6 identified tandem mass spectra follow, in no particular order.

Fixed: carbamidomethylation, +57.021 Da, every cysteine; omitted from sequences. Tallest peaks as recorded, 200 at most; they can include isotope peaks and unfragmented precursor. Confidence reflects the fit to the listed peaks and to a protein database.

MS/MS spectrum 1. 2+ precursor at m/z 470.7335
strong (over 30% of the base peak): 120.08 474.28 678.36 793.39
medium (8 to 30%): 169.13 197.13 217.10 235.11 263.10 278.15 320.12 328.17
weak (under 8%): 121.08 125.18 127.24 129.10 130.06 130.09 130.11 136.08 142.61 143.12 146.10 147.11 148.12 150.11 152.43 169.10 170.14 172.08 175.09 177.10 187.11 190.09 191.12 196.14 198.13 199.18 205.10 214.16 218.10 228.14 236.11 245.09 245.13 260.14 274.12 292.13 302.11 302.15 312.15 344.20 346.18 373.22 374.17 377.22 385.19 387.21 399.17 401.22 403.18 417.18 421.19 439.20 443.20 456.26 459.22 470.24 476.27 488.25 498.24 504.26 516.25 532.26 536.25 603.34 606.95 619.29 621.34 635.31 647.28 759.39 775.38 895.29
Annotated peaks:
m/z 120.08: Imm-F
m/z 121.08: Imm-F isotope
m/z 129.10: y1-H2O
m/z 130.09: y1-NH3
m/z 130.11: y1-H2O isotope
m/z 147.11: y1
m/z 148.12: y1 isotope
m/z 169.13: internal PV-CO
m/z 170.14: internal PV-CO isotope
m/z 177.10: internal GF-CO
m/z 197.13: internal PV
m/z 198.13: internal PV isotope
m/z 205.10: internal GF
m/z 235.11: a2
m/z 236.11: a2 isotope
m/z 245.09: b2-H2O
m/z 245.13: internal FP
m/z 260.14: y2-H2O
m/z 263.10: b2
m/z 278.15: y2
m/z 292.13: a3
m/z 302.11: b3-H2O
m/z 302.15: internal GFP
m/z 320.12: b3
m/z 328.17: internal PVM
m/z 344.20: internal FPV
m/z 377.22: y3
m/z 401.22: internal GFPV
m/z 417.18: internal DGFP
m/z 456.26: y4-H2O
m/z 474.28: y4
m/z 621.34: y5
m/z 678.36: y6
m/z 775.38: y7-H2O
m/z 793.39: y7
Interpretation: FDGFPVMK, probability 99%
Explained intensity: 86%; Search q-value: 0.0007; Measured neutral mass: 939.452 Da

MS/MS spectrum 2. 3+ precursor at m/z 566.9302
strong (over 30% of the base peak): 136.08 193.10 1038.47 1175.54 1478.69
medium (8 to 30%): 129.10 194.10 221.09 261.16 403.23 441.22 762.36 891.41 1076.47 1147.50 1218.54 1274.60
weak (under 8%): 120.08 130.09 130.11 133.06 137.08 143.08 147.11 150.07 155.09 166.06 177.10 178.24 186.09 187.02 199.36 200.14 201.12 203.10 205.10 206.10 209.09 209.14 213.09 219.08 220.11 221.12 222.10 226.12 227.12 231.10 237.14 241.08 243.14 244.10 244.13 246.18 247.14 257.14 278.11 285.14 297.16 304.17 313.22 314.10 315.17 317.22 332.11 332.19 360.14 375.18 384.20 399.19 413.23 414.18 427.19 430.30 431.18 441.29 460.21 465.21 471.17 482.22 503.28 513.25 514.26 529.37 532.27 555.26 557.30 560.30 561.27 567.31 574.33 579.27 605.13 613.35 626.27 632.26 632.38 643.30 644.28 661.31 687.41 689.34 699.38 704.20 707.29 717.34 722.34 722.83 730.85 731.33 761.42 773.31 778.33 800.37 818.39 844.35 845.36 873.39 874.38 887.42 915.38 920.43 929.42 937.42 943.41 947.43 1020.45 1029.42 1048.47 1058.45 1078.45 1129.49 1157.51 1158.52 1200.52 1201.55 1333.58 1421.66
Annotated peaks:
m/z 120.08: Imm-F
m/z 129.10: y1-H2O
m/z 130.09: y1-NH3
m/z 130.11: y1-H2O isotope
m/z 136.08: Imm-Y
m/z 137.08: Imm-Y isotope
m/z 143.08: internal AA
m/z 147.11: y1
m/z 177.10: internal GF-CO
m/z 186.09: internal AN
m/z 193.10: a2
m/z 194.10: a2 isotope
m/z 203.10: internal ET-CO
m/z 205.10: internal GF
m/z 206.10: internal GF isotope
m/z 209.14: internal VH-CO
m/z 213.09: internal ET-H2O
m/z 221.09: b2
m/z 222.10: b2 isotope
m/z 231.10: internal ET
m/z 237.14: internal VH
m/z 243.14: y2-H2O
m/z 244.13: y2-NH3
m/z 247.14: internal FV
m/z 257.14: internal HF-CO
m/z 261.16: y2
m/z 278.11: b3
m/z 285.14: internal HF
m/z 304.17: internal GFV
m/z 315.17: y3-NH3
m/z 332.19: y3
m/z 360.14: internal ETE
m/z 384.20: internal FVH
m/z 403.23: y4
m/z 414.18: internal HFE
m/z 431.18: internal TEEA
m/z 441.22: internal GFVH
m/z 460.21: b8-H2O++
m/z 513.25: internal VHFE
m/z 514.26: y5-H2O
m/z 532.27: y5
m/z 579.27: y10-H2O++
m/z 643.30: b6-H2O
m/z 661.31: b6
m/z 730.85: y13-H2O++
m/z 762.36: y7
m/z 873.39: y8-H2O
m/z 874.38: y8-NH3
m/z 891.41: y8
m/z 937.42: b8
m/z 1038.47: b9
m/z 1158.52: y10-NH3
m/z 1175.54: y10
m/z 1274.60: y11
m/z 1421.66: y12
m/z 1478.69: y13
Interpretation: GYGFVHFETEEAANK, probability 99%
Explained intensity: 77%; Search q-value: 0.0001; Measured neutral mass: 1697.769 Da

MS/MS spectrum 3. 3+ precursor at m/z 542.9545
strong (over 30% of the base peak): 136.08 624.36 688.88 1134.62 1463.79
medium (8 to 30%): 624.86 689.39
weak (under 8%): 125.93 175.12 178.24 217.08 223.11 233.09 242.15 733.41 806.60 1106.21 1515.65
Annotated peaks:
m/z 136.08: Imm-Y
m/z 175.12: y1
m/z 217.08: internal SE
m/z 223.11: a2
m/z 233.09: b2-H2O
m/z 624.36: y10++
m/z 624.86: y10++ isotope
m/z 688.88: y11++
m/z 689.39: y11++ isotope
m/z 1134.62: y9
m/z 1463.79: y12
Interpretation: YSELFTELEALRR, probability 90%
Explained intensity: 91%; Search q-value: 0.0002; Species: Trichoplusia ni; Measured neutral mass: 1625.842 Da

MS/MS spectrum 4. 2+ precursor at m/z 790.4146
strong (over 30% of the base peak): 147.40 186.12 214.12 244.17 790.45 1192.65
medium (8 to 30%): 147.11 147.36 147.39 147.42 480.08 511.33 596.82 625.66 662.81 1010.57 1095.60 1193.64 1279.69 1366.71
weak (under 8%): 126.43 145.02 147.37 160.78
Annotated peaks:
m/z 147.11: y1
m/z 186.12: a2
m/z 214.12: b2
m/z 244.17: y2
m/z 511.33: y5
m/z 596.82: y12++
m/z 1095.60: y11
m/z 1192.65: y12
m/z 1279.69: y13
m/z 1366.71: y14
Interpretation: NVSSPAFSAHAPGLPK, probability 90%
Explained intensity: 47%; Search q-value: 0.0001; Measured neutral mass: 1578.815 Da

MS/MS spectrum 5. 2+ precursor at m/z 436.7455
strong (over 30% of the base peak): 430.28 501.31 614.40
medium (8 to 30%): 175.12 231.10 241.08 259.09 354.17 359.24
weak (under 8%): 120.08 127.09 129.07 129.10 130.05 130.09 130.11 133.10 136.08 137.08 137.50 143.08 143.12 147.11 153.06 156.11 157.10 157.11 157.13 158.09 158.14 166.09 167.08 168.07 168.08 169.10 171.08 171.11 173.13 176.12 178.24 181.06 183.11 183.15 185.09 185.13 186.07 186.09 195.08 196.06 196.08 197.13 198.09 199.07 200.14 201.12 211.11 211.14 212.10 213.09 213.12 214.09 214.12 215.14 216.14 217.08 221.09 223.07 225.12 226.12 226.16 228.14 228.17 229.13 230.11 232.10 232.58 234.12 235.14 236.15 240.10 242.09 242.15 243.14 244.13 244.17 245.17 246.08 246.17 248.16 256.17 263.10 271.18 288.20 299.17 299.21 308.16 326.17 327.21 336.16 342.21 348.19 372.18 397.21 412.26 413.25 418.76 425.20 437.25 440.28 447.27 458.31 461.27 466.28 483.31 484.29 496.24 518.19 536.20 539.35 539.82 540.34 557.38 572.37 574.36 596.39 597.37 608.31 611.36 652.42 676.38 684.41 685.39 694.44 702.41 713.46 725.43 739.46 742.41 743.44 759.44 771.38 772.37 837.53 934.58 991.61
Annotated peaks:
m/z 143.08: internal AA
m/z 157.11: y1-H2O
m/z 157.13: internal IA-CO
m/z 158.09: y1-NH3
m/z 158.14: internal IA-CO isotope
m/z 175.12: y1
m/z 176.12: y1 isotope
m/z 185.13: internal IA
m/z 214.12: internal AAA
m/z 215.14: internal EI-CO
m/z 216.14: internal EI-CO isotope
m/z 225.12: internal EI-H2O
m/z 231.10: a2
m/z 232.10: a2 isotope
m/z 241.08: b2-H2O
m/z 242.09: b2-H2O isotope
m/z 243.14: internal EI
m/z 256.17: internal IAA
m/z 259.09: b2
m/z 271.18: y2-NH3
m/z 288.20: y2
m/z 342.21: y3-NH3
m/z 354.17: b3-H2O
m/z 359.24: y3
m/z 372.18: b3
m/z 413.25: y4-NH3
m/z 425.20: b4-H2O
m/z 430.28: y4
m/z 484.29: y5-NH3
m/z 496.24: b5-H2O
m/z 501.31: y5
m/z 597.37: y6-NH3
m/z 614.40: y6
m/z 725.43: y7-H2O
m/z 743.44: y7
Interpretation: EEIAAAIR, probability 99%
Explained intensity: 77%; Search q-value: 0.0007; Species: Trichoplusia ni; Measured neutral mass: 871.476 Da

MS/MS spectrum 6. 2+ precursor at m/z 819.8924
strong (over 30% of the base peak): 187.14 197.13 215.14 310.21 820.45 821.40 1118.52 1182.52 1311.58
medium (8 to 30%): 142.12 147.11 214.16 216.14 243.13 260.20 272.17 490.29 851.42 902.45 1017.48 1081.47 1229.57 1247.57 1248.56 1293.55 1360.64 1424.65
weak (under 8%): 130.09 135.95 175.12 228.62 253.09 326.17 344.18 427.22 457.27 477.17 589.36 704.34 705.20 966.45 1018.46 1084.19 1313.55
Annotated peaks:
m/z 130.09: y1-NH3
m/z 147.11: y1
m/z 187.14: a2
m/z 197.13: b2-H2O
m/z 215.14: b2
m/z 216.14: b2 isotope
m/z 243.13: internal IE
m/z 260.20: y2
m/z 310.21: b3-H2O
m/z 326.17: internal TIE-H2O
m/z 344.18: internal TIE
m/z 457.27: b4
m/z 490.29: y4
m/z 589.36: y5
m/z 851.42: y7
m/z 902.45: y8-CH4SO
m/z 966.45: y8
m/z 1081.47: y9
m/z 1118.52: y10-CH4SO
m/z 1182.52: y10
m/z 1247.57: y11-CH4SO
m/z 1293.55: y11-H2O
m/z 1311.58: y11
m/z 1424.65: y12
Interpretation: ITIETDDDM[+15.9949]VTEIK, probability 99%
Explained intensity: 69%; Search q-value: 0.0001; Species: Trichoplusia ni; Measured neutral mass: 1637.770 Da

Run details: Species in the dataset: Spodoptera frugiperda and Trichoplusia ni. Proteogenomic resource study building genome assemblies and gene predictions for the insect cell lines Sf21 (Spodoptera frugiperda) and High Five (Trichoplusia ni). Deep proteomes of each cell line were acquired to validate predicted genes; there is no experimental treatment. The sample was digested using trypsin. Where isotope peaks gave a fragment's charge, it was converted to its singly charged m/z.